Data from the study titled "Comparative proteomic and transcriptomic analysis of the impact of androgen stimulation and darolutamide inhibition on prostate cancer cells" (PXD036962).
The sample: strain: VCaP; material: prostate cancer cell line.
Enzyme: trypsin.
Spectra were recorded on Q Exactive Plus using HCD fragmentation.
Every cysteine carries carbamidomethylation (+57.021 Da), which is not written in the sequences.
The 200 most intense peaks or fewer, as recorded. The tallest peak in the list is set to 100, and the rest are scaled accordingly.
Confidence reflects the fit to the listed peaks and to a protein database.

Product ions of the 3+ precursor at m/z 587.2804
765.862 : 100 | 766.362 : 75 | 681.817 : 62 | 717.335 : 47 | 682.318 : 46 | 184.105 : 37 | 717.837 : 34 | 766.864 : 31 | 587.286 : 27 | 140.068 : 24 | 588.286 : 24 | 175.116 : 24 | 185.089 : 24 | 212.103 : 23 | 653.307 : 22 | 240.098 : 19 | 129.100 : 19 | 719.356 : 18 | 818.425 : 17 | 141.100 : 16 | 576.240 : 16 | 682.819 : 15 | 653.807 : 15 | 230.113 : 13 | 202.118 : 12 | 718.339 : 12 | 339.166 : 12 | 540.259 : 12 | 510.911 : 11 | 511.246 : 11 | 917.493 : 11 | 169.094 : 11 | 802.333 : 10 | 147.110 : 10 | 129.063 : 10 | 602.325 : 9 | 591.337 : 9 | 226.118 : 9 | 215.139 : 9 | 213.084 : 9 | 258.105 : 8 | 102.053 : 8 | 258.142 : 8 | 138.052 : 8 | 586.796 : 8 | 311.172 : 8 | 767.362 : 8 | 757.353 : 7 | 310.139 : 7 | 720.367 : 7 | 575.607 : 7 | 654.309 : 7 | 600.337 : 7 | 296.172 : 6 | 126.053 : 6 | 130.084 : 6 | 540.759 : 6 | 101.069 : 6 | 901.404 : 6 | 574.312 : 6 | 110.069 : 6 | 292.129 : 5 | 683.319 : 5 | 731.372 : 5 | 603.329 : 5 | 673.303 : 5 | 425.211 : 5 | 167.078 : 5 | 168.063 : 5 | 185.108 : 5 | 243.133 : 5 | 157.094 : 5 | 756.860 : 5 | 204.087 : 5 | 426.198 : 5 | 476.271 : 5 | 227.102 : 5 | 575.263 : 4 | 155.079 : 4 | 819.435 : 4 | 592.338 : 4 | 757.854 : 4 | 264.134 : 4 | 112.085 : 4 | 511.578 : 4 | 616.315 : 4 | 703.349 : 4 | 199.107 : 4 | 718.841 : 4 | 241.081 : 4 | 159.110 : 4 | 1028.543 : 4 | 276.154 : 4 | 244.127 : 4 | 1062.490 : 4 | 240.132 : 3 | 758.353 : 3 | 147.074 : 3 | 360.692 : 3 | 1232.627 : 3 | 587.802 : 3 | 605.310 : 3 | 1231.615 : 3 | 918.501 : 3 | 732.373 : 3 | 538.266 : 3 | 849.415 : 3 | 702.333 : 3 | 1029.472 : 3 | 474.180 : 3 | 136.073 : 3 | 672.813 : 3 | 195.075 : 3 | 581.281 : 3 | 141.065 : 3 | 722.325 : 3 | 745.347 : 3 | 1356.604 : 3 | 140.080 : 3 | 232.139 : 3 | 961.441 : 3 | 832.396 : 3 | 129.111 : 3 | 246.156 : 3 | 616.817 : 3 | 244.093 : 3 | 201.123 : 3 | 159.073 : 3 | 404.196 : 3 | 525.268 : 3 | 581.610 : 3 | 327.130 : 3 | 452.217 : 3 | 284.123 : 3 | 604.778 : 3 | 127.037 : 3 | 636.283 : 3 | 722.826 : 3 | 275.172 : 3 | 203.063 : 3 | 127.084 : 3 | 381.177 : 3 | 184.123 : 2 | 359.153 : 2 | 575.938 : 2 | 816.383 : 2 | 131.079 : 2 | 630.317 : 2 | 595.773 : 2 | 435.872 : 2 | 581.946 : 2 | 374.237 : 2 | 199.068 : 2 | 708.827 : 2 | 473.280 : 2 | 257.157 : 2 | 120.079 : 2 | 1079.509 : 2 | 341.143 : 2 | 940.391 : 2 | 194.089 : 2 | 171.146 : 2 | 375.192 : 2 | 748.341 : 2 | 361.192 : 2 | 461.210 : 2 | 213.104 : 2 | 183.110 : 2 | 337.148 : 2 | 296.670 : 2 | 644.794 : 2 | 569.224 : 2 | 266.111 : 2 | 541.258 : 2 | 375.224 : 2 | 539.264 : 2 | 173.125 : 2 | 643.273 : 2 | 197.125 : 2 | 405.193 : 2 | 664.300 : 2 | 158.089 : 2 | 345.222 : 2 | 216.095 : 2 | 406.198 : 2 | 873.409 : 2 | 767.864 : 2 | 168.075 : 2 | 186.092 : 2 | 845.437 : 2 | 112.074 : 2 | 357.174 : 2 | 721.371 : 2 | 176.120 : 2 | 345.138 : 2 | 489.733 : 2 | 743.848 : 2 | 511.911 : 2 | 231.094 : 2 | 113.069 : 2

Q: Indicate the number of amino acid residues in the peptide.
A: It contains 15 residues.

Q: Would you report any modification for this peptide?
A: Modifications to report: none.

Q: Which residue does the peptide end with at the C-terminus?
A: R, that is, arginine.

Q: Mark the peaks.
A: 175.116 y1 +R | 591.337 y4 +PYR | 296.172 y4 2+ | 360.692 y5 2+ +E | 849.415 y6 +E | 425.211 y6 2+ | 489.733 y7 2+ +E | 1079.509 y8 +T | 540.259 y8 2+ | 604.778 y9 2+ +E | 653.307 y10 2+ +P | 681.817 y11 2+ +G | 717.335 y12 2+ +A | 765.862 y13 2+ +P | 510.911 y13 3+ | 816.383 y14 2+ +T | 230.113 b2 +QT | 158.089 y1-NH3 | 476.271 y3-H2O | 574.312 y4-NH3 | 703.349 y5-NH3 | 832.396 y6-NH3 | 961.441 y7-NH3 | 1062.490 y8-NH3 | 595.773 y9-H2O 2+ | 644.794 y10-NH3 2+ | 672.813 y11-H2O 2+ | 673.303 y11-NH3 2+ | 708.827 y12-NH3 2+ | 756.860 y13-H2O 2+ | 757.353 y13-NH3 2+ | 212.103 b2-H2O | 213.084 b2-NH3 | 310.139 b3-NH3 | 381.177 b4-NH3 | 101.069 a1 | 202.118 a2 | 581.281 prec-H2O 3+ | 199.107 int(TP) | 226.118 int(PAG) | 227.102 int(PE) | 266.111 int(GPE-H2O) | 284.123 int(GPE) | 102.053 imm E | 136.073 imm Y | 176.120 y1 13C | 213.104 b2-H2O 13C | 361.192 y5 2+ 13C | 511.246 y13 3+ 13C | 511.578 y13 3+ 13C2 | 511.911 y13 3+ 13C3 | 540.759 y8 2+ 13C | 541.258 y8 2+ 13C2 | 581.610 prec-H2O 3+ 13C | 581.946 prec-H2O 3+ 13C2 | 592.338 y4 13C | 653.807 y10 2+ 13C | 654.309 y10 2+ 13C2 | 682.318 y11 2+ 13C | 682.819 y11 2+ 13C2 | 683.319 y11 2+ 13C3 | 717.837 y12 2+ 13C | 718.339 y12 2+ 13C2 | 718.841 y12 2+ 13C3 | 757.854 y13-NH3 2+ 13C | 758.353 y13-NH3 2+ 13C2 | 766.362 y13 2+ 13C | 766.864 y13 2+ 13C2 | 767.362 y13 2+ 13C3

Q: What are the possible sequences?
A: QTPAGPETEEEPYRR (99%)